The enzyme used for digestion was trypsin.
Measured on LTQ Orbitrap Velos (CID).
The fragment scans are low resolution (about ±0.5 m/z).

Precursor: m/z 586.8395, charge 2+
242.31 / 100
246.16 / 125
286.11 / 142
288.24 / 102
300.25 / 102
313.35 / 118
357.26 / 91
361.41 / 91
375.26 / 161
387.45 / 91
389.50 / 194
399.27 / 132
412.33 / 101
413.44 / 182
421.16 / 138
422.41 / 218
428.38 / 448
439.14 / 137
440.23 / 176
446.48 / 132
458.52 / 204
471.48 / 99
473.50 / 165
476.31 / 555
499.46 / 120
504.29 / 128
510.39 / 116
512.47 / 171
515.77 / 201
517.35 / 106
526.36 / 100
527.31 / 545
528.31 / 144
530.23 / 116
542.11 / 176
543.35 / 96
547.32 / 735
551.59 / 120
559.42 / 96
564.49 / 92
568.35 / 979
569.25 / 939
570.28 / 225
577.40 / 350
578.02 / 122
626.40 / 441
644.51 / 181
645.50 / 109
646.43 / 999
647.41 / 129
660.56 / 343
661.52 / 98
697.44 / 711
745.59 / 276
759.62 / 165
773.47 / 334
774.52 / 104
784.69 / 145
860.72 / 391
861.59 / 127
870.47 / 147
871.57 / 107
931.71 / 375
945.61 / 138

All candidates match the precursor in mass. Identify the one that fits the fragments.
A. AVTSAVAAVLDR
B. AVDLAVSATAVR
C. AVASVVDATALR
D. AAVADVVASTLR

Candidate D.

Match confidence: high
Peak identities: 242.31: b3 | 288.24: y2 | 313.35: b4 | 428.38: b5 | 476.31: y4 | 527.31: b6 | 528.31: b6 13C | 547.32: y5 | 551.59: y11 2+ | 577.40: parent-H2O 2+ | 626.40: b7 | 646.43: y6 | 647.41: y6 13C | 697.44: b8 | 745.59: y7 | 860.72: y8 | 861.59: y8 13C | 931.71: y9